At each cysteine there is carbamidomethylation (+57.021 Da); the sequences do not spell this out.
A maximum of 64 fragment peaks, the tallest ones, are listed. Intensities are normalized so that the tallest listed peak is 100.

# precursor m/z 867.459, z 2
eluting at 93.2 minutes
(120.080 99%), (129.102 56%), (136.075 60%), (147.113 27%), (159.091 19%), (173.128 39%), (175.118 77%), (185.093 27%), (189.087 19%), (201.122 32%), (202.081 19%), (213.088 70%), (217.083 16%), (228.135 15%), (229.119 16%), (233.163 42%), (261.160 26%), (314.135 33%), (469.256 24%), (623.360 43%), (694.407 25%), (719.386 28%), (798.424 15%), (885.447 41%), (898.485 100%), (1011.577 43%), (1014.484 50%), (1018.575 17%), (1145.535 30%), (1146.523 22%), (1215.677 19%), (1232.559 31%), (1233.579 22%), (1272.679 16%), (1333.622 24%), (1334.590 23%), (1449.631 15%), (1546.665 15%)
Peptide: FLNSGGFIGFAPTIHR
Conf.: near certain, 99%
Runners-up: -
Chemical formula: C82H120N22O20; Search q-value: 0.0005; Protein: Multifunctional procollagen lysine hydroxylase and glycosyltransferase LH3 (Plod3, Q5U367); Protein positions: 166-181; Species: Rattus norvegicus; Order taken from the database: F1-L2, N3-S4, G6-F7, G9-F10, P12-H15
Labelled peaks:
| m/z | ion |
|---|---|
| 120.080 | Imm-F |
| 175.118 | y1 |
| 202.081 | SGG internal |
| 233.163 | a2 |
| 261.160 | b2 |
| 623.360 | y5 |
| 694.407 | y6 |
| 898.485 | y8 |
| 1011.577 | y9 |
| 1215.677 | y11 |
| 1272.679 | y12 |

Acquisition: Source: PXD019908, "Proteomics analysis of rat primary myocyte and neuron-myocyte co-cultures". The material is from Rattus norvegicus. The study asks how sympathetic neurons affect cardiomyocyte network dynamics and conduction, using neonatal rat cardiomyocyte monocultures and sympathetic stellate neuron–cardiomyocyte co-cultures. Label-free proteomics compared co-cultures with myocyte monocultures. Only the co-culture runs are in this set. enzyme=trypsin. Which instrument? Q Exactive.